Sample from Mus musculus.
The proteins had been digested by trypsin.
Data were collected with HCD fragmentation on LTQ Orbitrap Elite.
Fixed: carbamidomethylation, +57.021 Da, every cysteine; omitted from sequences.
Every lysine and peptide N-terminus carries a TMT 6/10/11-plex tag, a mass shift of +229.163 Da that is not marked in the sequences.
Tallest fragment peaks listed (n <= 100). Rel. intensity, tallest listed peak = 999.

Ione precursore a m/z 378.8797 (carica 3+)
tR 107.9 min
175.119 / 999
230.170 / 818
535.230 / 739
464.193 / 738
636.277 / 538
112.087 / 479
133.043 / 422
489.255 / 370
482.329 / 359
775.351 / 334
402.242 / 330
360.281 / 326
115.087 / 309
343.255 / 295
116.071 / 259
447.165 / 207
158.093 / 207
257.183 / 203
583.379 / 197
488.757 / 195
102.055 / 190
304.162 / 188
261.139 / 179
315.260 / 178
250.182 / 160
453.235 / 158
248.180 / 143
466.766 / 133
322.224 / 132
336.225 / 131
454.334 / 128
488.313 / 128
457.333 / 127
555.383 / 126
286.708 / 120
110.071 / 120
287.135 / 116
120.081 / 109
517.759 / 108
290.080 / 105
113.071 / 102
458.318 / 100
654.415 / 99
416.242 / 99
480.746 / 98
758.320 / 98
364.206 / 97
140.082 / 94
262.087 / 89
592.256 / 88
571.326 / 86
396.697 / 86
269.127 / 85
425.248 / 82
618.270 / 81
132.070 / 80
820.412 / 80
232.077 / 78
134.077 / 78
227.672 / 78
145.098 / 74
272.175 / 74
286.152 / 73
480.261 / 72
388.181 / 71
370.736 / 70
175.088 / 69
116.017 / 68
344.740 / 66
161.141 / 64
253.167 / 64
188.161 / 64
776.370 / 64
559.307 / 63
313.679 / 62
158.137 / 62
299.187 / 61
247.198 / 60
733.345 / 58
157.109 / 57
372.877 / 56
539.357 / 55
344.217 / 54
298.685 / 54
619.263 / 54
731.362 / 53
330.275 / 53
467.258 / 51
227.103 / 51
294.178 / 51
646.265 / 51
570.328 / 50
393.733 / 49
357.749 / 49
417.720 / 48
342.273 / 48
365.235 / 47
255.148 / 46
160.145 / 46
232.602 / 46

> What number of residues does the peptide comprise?
It has 7 residues.

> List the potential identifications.
LRTACER
Estimated confidence: firm, 99%
Other possibilities: none

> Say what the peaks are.
175.119 is y(1), 230.170 is cleaved tag, 535.230 is y(4), 464.193 is y(3), 636.277 is y(5), 112.087 is imm. R-NH3, 133.043 is imm. C(cam), 482.329 is b(2)-NH3, 775.351 is y(6)-NH3, 343.255 is b(1), 447.165 is y(3)-NH3, 158.093 is y(1)-NH3, 583.379 is b(3)-NH3, 102.055 is imm. E, 304.162 is y(2), 315.260 is a(1), 250.182 is b(2)++, 336.225 is b(4)++, 287.135 is y(2)-NH3, 654.415 is b(4)-NH3, 416.242 is b(5)++, 396.697 is y(6)++, 618.270 is y(5)-H2O, 286.152 is y(2)-H2O, 388.181 is y(6)-NH3++, 157.109 is y(1)-H2O, 372.877 is parent-H2O+++, 232.602 is y(3)++